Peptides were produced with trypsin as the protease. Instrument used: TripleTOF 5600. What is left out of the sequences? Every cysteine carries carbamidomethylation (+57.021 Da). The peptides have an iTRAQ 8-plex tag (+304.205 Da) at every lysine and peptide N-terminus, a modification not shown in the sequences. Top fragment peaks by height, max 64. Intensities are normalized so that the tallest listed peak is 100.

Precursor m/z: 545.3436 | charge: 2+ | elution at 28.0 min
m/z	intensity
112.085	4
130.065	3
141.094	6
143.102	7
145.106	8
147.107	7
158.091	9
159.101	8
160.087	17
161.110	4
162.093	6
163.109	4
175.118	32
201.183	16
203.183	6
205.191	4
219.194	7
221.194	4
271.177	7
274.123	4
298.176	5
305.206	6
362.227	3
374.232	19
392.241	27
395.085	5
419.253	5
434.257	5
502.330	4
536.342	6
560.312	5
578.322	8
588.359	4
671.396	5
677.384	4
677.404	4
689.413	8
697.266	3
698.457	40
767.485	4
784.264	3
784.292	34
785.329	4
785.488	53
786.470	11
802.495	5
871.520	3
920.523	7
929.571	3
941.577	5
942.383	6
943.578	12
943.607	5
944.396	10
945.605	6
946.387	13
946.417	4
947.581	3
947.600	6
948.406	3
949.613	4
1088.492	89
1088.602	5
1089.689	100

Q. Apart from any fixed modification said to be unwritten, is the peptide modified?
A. The answer is no.

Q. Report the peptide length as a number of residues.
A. Residues: 7.

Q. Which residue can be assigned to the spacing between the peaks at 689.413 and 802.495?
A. With a residue mass of 113.084, leucine or isoleucine (L/I) matches the gap of 113.082.

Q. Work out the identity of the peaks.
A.
y1 +R	175.118
y4 +TLL	502.330
y6 +PV	698.457
b1 +S	392.241
b3 +PV	588.359
b4 +T	689.413
b5 +L	802.495
y1-NH3	158.091
y2-NH3	271.177
b4-H2O	671.396
parent-H2O²⁺	536.342
parent	1089.689
int(PVT)	298.176

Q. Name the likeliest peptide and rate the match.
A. SPVTLLR (prob. 0.99)

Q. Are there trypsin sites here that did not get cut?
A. Missed sites: 0.